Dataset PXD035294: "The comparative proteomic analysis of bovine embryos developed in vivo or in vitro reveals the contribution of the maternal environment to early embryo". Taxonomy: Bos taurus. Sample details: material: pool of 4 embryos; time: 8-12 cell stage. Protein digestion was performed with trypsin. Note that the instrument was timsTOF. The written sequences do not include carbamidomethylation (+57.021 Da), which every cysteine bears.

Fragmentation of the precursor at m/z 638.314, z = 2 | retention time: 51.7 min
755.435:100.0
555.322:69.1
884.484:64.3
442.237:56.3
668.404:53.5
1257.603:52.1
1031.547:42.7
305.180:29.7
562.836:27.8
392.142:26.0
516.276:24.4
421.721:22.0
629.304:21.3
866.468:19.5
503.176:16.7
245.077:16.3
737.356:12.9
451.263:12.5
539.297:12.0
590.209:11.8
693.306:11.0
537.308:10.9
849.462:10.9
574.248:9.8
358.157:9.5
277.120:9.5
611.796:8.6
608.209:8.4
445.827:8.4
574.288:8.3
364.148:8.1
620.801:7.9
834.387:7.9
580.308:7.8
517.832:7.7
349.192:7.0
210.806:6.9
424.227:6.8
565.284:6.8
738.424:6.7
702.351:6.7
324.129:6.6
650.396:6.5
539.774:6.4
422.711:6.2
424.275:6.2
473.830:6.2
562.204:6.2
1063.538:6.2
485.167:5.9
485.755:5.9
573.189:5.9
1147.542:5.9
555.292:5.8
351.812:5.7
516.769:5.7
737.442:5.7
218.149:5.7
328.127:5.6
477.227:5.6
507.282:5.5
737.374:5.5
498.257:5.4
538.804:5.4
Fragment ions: 218.149 y2 | 305.180 y3 | 442.237 y4 | 555.322 y5 | 668.404 y6 | 755.435 y7 | 884.484 y8 | 1031.547 y9 | 516.276 y9^2 | 245.077 b2 | 392.142 b3 | 608.209 b5 | 834.387 b7 | 424.227 y4-18 | 537.308 y5-18 | 650.396 y6-18 | 866.468 y8-18 | 565.284 y10-17^2 | 503.176 b4-18 | 590.209 b5-18 | 364.148 a3 | 629.304 p-18^2 | 451.263 internal SLLH
Shortlist:
1) EDFESLLHSAK - near certain
Formula: C56H86N14O20
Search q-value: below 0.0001
Protein: SLC3A2 protein (SLC3A2, Q08DL0)
Species: Bos taurus
Observed mass: 1274.613 Da
Residues whose order the peaks leave open: E1-D2, A10-K11